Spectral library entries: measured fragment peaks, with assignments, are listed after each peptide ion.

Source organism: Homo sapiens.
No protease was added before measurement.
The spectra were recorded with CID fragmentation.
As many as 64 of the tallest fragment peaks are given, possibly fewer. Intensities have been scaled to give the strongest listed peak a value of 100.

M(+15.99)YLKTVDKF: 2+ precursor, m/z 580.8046
548.80	100 "parent-CH4SO++"
867.43	44 "b7"
514.74	33
516.34	28
466.26	26
498.27	26 "b8++"
540.29	24
424.19	21 "b3"
507.27	21
311.11	19 "b2"
539.80	17
688.33	17
685.42	16
283.11	16 "a2"
897.43	16
750.40	16
752.40	15 "b6"
548.30	15
850.50	14 "y7"
536.29	14
737.42	13 "y6"
489.26	13 "b8-H2O++"
898.41	13
449.22	13
235.14	12
294.18	12 "y2"
901.44	11
530.75	11
488.25	10
562.80	10
785.32	10
226.12	10
609.33	9 "y5"
749.39	9
454.26	9
803.43	8 "b7-CH4SO"
475.28	8
263.14	8
389.25	7
531.25	7
457.26	7
506.23	7
444.24	7 "internal-KTVD"
563.29	6
559.29	6
244.13	5
918.44	5
505.73	5
653.33	5 "b5"
485.17	5
787.40	5
455.25	5
409.21	5 "y3"
734.39	4 "b6-H2O"
497.22	4
623.28	4
672.35	4
995.52	4 "b8"
896.43	4
539.28	4
849.42	4 "b7-H2O"
178.27	4
490.25	4
535.29	4
Posterior probability: 99%

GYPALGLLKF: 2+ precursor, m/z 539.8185
523.30	100
913.55	54 "b9"
429.78	44 "y8++"
457.28	42 "b9++"
738.39	38
342.24	32
736.49	28
785.45	26 "b8"
502.27	19 "b5"
473.82	18
418.23	14
412.29	13 "internal-GLLK"
735.49	12
166.09	11 "y1"
693.46	10
474.77	8
858.54	8 "y8"
417.27	6
347.24	6
211.14	6
948.53	5
524.23	5
559.29	5 "b6"
960.48	5
193.10	5 "a2"
672.37	4 "b7"
459.82	4
355.27	4 "internal-LLK"
479.28	4
221.09	4 "b2"
183.15	4
501.29	4
294.18	4 "y2"
577.37	4 "y5"
591.32	3
489.31	3
416.26	3
480.75	3
531.82	3
565.37	3 "internal-PALGLL"
460.77	3
242.19	3
715.42	3
517.74	2
807.44	2
470.27	2
517.23	2
825.47	2
507.25	2
623.41	2
869.50	2
521.24	2
692.41	2
303.18	2
151.03	2
416.77	2
506.10	2
245.19	2
508.24	2
473.32	2
479.15	2
946.49	2
750.34	2
313.12	2
Posterior probability: 99%

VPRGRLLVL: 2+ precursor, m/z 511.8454
455.30	100
534.31	30
432.30	23
647.39	22
775.49	22 "b7-NH3"
446.30	15 "b8++"
454.26	14
454.80	14
490.24	12
388.25	12 "b7-NH3++"
494.26	12
405.77	12
670.46	11 "y6"
357.16	11
435.24	11
589.36	10
480.76	10
462.31	10 "y8++"
453.80	10 "y8-NH3++"
688.42	9
626.38	9
445.73	9
416.18	9
374.25	8
396.76	8 "b7++"
695.38	8
479.28	8
413.78	7 "y7++"
424.23	7
375.17	7
490.73	7
810.46	7
680.36	7
336.12	7
435.19	7
480.29	7
405.73	6
892.44	6
665.41	6
470.27	6
384.73	6
423.79	6
382.77	5
676.42	5
488.25	5
488.78	5
446.23	5
283.68	5 "b5++"
471.22	5
437.78	5 "b8-NH3++"
874.56	5 "b8-NH3"
489.74	4
445.61	4
490.29	4
249.16	4
357.21	4
446.26	4
328.22	4
743.42	4
452.74	4
745.41	4
358.14	4
662.41	4 "b6-NH3"
493.76	4
Posterior probability: 99%

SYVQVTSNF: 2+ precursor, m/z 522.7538
468.21	100 "y4"
577.30	97 "b5"
567.39	79
478.19	37
678.35	36 "b6"
357.25	35
714.45	33
367.16	29 "y3"
567.28	23 "y5"
688.33	21
412.75	19
421.76	15
478.23	14 "b4"
331.12	10
898.47	8
450.20	7 "y4-H2O"
350.17	7 "b3"
432.19	6
460.18	6
500.24	6
842.51	6
695.34	6 "y6"
879.42	6 "b8"
880.40	5
560.27	5 "b5-NH3"
559.29	5 "b5-H2O"
465.77	4
825.49	4
280.13	4 "y2"
251.10	4 "b2"
660.34	4 "b6-H2O"
670.32	4
470.33	3
203.07	3
223.11	3 "a2"
505.24	3
457.80	3
671.31	3
504.24	3
415.16	3
313.11	2
350.13	2 "y3-NH3"
202.08	2 "internal-SN"
653.30	2
491.73	2
734.40	2
469.24	2
575.25	2
166.09	2 "y1"
461.17	2
451.18	2 "y4-NH3"
765.38	2 "b7"
794.41	2 "y7"
833.49	2
929.52	2
862.40	1 "b8-NH3"
514.28	1
228.13	1 "internal-VQ"
634.81	1
303.13	1 "internal-TSN"
284.20	1
443.16	1
157.06	1
175.07	1
Posterior probability: 99%

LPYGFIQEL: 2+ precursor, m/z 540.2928
523.30	100
948.48	47 "b8"
819.44	42 "b7"
578.30	19 "b5"
691.38	18 "b6"
243.13	17 "y2-H2O"
474.74	15
502.29	11 "y4"
482.21	10
261.14	10 "y2"
389.20	7 "y3"
371.19	6 "y3-H2O"
483.19	5
719.38	4
494.20	4
197.13	4
866.52	3
479.28	3
410.22	3
931.46	3 "b8-NH3"
484.28	2 "y4-H2O"
867.41	2
501.29	2
362.19	2
425.67	2
372.17	2 "y3-NH3"
466.23	2
426.65	2
460.18	2
522.77	2
474.68	2
378.02	1
825.47	1
327.20	1
706.38	1 "y6"
781.44	1
342.24	1
371.23	1
178.27	1
416.26	1
473.70	1
415.25	1
517.29	1
404.23	1
239.15	1
737.49	1
215.14	1
283.17	1
507.10	1
459.28	1
374.21	1 "b3"
523.21	1
151.03	1
434.21	1
514.30	1
417.64	1
258.11	1 "internal-QE"
478.78	1
869.49	1
Posterior probability: 99%

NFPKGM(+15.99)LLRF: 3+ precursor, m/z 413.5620
489.28	100 "y8++"
234.12	20 "a2"
262.12	11 "b2"
396.05	5
393.88	4
446.74	4
537.79	3
120.08	3 "F immonium"
322.19	3 "y2"
395.17	3
435.27	3 "y3"
378.04	2
217.10	2
511.84	2
321.22	2
567.81	2
548.36	2 "y4"
562.82	2 "y9++"
375.55	2 "y9+++"
440.76	2 "y7++"
531.31	2
402.21	2
326.52	2 "y8+++"
301.14	2
518.76	2
166.09	2 "y1"
529.28	1
399.73	1
368.05	1
267.15	1
395.52	1
473.24	1
392.88	1
892.47	1
736.37	1
175.09	1
395.20	1
395.14	1
380.88	1
Posterior probability: 99%